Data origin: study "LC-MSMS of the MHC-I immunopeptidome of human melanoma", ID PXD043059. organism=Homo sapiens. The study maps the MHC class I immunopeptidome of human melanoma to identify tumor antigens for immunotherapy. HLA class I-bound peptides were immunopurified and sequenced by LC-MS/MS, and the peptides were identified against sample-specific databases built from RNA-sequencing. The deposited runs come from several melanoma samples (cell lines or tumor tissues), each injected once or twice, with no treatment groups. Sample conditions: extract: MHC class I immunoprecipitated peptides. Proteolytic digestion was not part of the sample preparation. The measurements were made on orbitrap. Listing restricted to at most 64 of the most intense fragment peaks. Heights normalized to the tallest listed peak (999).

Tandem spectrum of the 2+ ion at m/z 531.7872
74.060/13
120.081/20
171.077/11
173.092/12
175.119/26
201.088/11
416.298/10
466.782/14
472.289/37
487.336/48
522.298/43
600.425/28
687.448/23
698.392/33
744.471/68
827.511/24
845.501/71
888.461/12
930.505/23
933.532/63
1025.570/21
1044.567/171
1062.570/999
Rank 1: EAFSRPLSR
How sure: probable
Modified residues: none | Elemental formula: C46H75N15O14 | Precursor error: -1.8 ppm | Explained intensity: 68% | Protein: Outer mitochondrial transmembrane helix translocase (ATAD1, Q8NBU5) | Neutral mass: 1061.560 Da | Residues the ladder does not order: F3-R5, P6-S8
Interpreted peaks: 175.119: y1, 472.289: y4, 933.532: y8, 201.088: b2, 888.461: b8, 698.392: y6-17, 173.092: a2, 1062.570: prec, 120.081: imm(F)
Likely co-fragmented peptide: ESTGSIAKRL (2+, m/z 531.30): 416.298: y3, 487.336: y4, 600.425: y5, 744.471: y7, 930.505: b9